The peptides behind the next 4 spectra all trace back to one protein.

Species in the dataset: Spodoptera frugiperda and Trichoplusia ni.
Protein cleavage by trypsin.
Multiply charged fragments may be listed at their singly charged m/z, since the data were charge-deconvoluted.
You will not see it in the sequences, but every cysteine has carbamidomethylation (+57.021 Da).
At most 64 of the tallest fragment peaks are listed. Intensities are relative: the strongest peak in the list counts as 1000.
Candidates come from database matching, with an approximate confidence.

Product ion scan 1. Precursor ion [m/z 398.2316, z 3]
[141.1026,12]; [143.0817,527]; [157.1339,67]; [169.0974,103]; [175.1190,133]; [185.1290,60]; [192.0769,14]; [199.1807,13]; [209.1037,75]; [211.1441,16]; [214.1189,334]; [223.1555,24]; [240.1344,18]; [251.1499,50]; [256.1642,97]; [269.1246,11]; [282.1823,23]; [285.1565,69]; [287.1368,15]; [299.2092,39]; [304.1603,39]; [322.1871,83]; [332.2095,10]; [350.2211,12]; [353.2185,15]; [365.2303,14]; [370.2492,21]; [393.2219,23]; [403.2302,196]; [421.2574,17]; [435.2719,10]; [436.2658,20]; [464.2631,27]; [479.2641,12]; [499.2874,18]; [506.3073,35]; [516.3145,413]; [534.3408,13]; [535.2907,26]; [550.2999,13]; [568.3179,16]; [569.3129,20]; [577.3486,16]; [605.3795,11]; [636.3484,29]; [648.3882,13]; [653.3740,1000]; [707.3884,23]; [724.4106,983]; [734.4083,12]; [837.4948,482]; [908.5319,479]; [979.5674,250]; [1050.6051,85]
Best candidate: AAAAALAHLVER 99%
Peak assignments: y5 (653.3740), y6 (724.4106), b2 (143.0817), y7 (837.4948), y8 (908.5319), y4 (516.3145), b3 (214.1189), y9 (979.5674), y3 (403.2302), y1 (175.1190), internal AAL (256.1642), y10 (1050.6051), internal LAH (322.1871), internal AH (209.1037), b4 (285.1565), internal AL-CO (157.1339), internal AL (185.1290), internal HL (251.1499), y2 (304.1603), y5-NH3 (636.3484), internal HL-CO (223.1555), internal ALAH (393.2219), y6-NH3 (707.3884), b10-H2O^2 (436.2658), y4-NH3 (499.2874), internal AHLV (421.2574), y2-NH3 (287.1368), internal HLVE (479.2641), internal HLV (350.2211), internal LAHL (435.2719)

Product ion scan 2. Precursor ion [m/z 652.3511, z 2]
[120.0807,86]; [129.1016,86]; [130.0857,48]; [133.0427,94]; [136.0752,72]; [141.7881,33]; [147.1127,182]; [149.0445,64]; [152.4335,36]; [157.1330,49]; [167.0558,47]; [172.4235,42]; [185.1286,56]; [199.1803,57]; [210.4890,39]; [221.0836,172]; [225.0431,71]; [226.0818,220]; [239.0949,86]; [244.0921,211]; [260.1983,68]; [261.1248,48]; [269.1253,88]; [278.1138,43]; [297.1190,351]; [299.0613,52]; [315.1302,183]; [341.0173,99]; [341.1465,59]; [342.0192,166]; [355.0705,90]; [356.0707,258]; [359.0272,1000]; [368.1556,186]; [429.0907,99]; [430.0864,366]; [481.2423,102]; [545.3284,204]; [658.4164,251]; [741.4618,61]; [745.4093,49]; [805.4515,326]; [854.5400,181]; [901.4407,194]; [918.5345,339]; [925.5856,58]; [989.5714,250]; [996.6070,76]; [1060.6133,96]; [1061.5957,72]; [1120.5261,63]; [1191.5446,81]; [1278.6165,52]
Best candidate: ENAALM(ox)LGEVIK 99%
Peak assignments: b3-H2O (297.1190), y8 (918.5345), y7 (805.4515), y6 (658.4164), y9 (989.5714), b2-H2O (226.0818), b2 (244.0921), y5 (545.3284), b4-H2O (368.1556), b3 (315.1302), y1 (147.1127), y8-CH4SO (854.5400), b5-H2O (481.2423), y10 (1060.6133), y1-H2O (129.1016), y10-CH4SO (996.6070), y2 (260.1983), internal AL (185.1286), internal AL-CO (157.1330), internal LM(ox) (261.1248), y1-NH3 (130.0857)

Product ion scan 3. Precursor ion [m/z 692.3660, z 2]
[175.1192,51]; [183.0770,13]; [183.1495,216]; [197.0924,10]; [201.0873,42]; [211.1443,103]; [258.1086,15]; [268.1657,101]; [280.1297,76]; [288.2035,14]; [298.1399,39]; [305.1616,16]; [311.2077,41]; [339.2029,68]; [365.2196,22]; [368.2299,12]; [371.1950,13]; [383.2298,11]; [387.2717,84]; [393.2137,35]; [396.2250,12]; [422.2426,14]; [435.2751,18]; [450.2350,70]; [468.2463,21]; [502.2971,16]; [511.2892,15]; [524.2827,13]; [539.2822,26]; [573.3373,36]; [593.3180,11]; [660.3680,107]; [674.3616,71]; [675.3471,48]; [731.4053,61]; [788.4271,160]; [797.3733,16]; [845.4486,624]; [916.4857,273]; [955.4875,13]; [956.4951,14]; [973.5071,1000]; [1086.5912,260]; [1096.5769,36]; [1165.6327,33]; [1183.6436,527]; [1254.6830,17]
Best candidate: EAPLGAGGASADVLR 99%
Peak assignments: y11 (973.5071), y9 (845.4486), y13 (1183.6436), y10 (916.4857), y12 (1086.5912), internal PL-CO (183.1495), y8 (788.4271), y6 (660.3680), internal PL (211.1443), internal PLG (268.1657), y3 (387.2717), b3-H2O (280.1297), b5-H2O (450.2350), internal APLG (339.2029), y7 (731.4053), y1 (175.1192), b2 (201.0873), b3 (298.1399), y5 (573.3373), b4-H2O (393.2137), y13-H2O (1165.6327), b6 (539.2822), b5 (468.2463), y14 (1254.6830), y4 (502.2971), a6 (511.2892), y11-H2O+i (956.4951), y2 (288.2035), b2-H2O (183.0770), y11-H2O (955.4875), internal PLGAG (396.2250)

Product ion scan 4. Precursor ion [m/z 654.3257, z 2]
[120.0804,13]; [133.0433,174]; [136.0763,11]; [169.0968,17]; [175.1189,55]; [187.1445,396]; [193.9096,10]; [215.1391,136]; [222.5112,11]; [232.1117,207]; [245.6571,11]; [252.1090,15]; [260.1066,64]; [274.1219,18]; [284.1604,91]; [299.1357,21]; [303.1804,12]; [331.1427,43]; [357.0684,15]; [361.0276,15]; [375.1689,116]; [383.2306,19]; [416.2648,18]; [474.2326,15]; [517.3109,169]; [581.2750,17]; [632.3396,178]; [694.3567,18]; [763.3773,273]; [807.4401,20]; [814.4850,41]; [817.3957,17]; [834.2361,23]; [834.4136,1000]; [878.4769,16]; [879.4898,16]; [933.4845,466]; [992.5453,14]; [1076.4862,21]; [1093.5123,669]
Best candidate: TLCVAMDTLQR 99%
Peak assignments: y7 (834.4136), y9 (1093.5123), y8 (933.4845), a2 (187.1445), y6 (763.3773), internal CV-CO (232.1117), y5 (632.3396), imm. C(cam) (133.0433), y4 (517.3109), b2 (215.1391), b3 (375.1689), internal CV (260.1066), y1 (175.1189), internal CVA (331.1427), y9-NH3 (1076.4862), y3 (416.2648), internal LC (274.1219), y7-NH3 (817.3957), b4 (474.2326), y2 (303.1804)

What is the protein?
EIF-2-alpha kinase activator GCN1 (LOC113504678, A0A7E5WRW0, Trichoplusia ni).